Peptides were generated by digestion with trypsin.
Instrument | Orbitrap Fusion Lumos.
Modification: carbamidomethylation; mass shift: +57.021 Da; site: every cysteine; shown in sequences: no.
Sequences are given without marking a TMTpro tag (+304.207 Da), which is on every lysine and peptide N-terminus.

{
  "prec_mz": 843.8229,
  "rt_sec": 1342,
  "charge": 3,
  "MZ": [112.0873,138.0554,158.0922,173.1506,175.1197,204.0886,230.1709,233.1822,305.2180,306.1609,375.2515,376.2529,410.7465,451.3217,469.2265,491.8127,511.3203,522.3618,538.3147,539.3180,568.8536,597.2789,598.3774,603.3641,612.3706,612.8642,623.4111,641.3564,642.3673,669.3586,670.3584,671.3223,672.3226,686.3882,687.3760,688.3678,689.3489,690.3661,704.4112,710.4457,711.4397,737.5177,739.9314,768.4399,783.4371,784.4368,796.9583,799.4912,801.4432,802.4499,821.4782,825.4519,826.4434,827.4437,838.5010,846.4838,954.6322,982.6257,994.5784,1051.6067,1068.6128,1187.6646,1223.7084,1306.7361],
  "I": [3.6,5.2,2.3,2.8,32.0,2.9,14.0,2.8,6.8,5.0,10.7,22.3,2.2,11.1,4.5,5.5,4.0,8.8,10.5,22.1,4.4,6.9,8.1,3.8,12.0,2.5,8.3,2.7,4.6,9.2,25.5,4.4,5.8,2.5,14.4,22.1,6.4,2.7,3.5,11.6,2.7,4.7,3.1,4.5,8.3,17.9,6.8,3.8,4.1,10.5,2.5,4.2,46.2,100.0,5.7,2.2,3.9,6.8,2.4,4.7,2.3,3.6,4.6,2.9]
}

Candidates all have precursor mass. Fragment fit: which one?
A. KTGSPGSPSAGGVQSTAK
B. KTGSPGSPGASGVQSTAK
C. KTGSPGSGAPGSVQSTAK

Result: A, KTGSPGSPSAGGVQSTAK.

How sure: 99%
Assignments: 305.22 [tag ion], 410.75 [y5-18(2+)], 451.32 [y1], 491.81 [b4(2+)], 522.36 [y2], 568.85 [b6(2+)], 603.36 [b7-18(2+)], 612.37 [b7(2+)], 623.41 [y3], 688.37 [y12-18(2+)], 704.41 [b9(2+)], 710.45 [y4], 737.52 [b1], 739.93 [b10(2+)], 768.44 [b11(2+)], 796.96 [b12(2+)], 821.48 [y5-17], 838.50 [y5], 846.48 [b13(2+)], 954.63 [a4], 982.63 [b4], 994.58 [y7], 1051.61 [y8], 1223.71 [b7], 1306.74 [y11]